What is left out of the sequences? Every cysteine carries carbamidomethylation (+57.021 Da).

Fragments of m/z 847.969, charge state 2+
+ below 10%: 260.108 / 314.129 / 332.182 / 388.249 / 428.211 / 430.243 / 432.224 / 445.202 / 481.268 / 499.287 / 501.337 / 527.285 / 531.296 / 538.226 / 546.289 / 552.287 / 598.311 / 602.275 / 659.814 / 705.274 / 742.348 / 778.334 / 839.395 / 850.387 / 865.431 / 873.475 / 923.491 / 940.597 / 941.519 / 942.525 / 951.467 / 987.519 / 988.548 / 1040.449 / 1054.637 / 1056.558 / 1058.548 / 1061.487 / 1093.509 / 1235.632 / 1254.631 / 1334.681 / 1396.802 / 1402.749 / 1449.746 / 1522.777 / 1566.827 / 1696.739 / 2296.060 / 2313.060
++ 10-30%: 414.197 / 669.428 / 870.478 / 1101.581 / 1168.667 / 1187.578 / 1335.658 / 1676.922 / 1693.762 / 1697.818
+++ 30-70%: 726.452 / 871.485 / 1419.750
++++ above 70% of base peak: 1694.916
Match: AVENINNTLGPALLQK (confidence 0.90)
PTMs: none
Chemical formula: C74H127N21O24
Monoisotopic mass: 1693.9363 Da
Share of listed intensity explained: 23%
Organism: Homo sapiens
Measured neutral mass: 1693.923 Da
Order taken from the database: A1-N4, T8-L9, P11-A12, L14-K16
Peak assignments: 388.249 = y(3); 414.197 = b(4); 499.287 = a(5); 501.337 = y(4); 527.285 = b(5); 669.428 = y(6); 726.452 = y(7); 839.395 = b(8)-NH3; 940.597 = y(9); 1054.637 = y(10); 1168.667 = y(11); 1402.749 = b(14)-H2O

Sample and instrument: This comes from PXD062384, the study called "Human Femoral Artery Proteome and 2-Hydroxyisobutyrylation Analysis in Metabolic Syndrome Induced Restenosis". Organism: Homo sapiens. enzyme=trypsin. Mass spectrometer: timsTOF Pro. Multiply charged fragments may be listed at their singly charged m/z, since the data were charge-deconvoluted.